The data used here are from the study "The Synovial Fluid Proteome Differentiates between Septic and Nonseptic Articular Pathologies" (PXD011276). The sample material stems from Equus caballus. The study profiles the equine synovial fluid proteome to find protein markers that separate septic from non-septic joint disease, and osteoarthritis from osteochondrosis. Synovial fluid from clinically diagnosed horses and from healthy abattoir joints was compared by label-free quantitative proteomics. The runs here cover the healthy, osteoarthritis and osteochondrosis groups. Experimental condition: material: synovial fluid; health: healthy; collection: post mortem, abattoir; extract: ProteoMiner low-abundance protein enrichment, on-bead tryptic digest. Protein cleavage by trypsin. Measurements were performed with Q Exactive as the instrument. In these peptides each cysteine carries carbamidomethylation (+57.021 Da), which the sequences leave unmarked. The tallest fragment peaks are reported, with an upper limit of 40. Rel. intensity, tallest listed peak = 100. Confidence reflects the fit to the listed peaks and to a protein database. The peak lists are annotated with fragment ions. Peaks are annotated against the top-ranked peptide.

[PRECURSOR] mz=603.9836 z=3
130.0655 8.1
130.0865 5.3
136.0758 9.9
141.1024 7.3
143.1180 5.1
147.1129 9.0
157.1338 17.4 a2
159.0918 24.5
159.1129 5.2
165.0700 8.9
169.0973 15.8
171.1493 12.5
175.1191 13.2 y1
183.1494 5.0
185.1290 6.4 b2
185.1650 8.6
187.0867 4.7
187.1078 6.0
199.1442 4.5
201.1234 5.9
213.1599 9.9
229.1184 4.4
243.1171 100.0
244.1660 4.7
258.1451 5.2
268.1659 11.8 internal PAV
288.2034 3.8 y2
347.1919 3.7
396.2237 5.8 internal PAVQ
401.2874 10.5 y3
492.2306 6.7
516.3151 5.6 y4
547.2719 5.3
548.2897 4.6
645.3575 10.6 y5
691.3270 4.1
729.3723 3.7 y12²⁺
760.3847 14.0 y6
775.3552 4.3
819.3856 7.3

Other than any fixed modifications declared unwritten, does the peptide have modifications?
No, none to report.

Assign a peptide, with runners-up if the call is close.
ALPAVQQDNLDEDLIR 0.99

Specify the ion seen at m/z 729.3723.
Identity of m/z 729.3723: y12²⁺ - the last 12 residues (VQQDNLDEDLIR), charge 2+.

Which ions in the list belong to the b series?
b2.

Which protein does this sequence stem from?
Ubiquitin-like modifier-activating enzyme 1 (UBA1, A0A9L0SGW6), residues 329 to 344.